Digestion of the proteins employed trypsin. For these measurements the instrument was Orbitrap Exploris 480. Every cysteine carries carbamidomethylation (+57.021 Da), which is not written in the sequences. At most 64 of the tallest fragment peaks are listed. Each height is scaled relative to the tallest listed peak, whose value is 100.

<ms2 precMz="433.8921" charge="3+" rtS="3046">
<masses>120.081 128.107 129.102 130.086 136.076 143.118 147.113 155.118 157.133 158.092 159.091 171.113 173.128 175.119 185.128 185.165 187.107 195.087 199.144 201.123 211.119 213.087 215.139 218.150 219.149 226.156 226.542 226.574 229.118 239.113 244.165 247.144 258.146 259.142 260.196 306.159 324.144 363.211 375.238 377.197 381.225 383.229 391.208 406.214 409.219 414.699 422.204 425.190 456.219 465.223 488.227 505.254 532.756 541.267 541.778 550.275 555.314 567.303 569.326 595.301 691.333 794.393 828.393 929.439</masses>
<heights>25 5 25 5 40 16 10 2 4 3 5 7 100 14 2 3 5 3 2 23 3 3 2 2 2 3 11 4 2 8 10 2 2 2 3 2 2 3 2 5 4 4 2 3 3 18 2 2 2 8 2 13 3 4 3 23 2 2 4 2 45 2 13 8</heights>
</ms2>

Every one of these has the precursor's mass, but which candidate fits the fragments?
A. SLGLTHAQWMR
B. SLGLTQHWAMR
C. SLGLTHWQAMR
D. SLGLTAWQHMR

Candidate C, SLGLTHWQAMR.

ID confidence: 99%
Peak labels: int. LG-CO 143.118, y1-NH3 158.092, imm W 159.091, int. LG 171.113, a2 173.128, y1 175.119, b2 201.123, int. TH-CO 211.119, int. LT 215.139, int. TH 239.113, b3 258.146, y2 306.159, int. HW 324.144, y3 377.197, int. GLTH 409.219, y6^2+ 414.699, int. THW 425.190, y7-H2O^2+ 456.219, y7^2+ 465.223, y4-NH3 488.227, y4 505.254, y9-H2O^2+ 541.267, y9^2+ 550.275, y5 691.333, y6 828.393, y7 929.439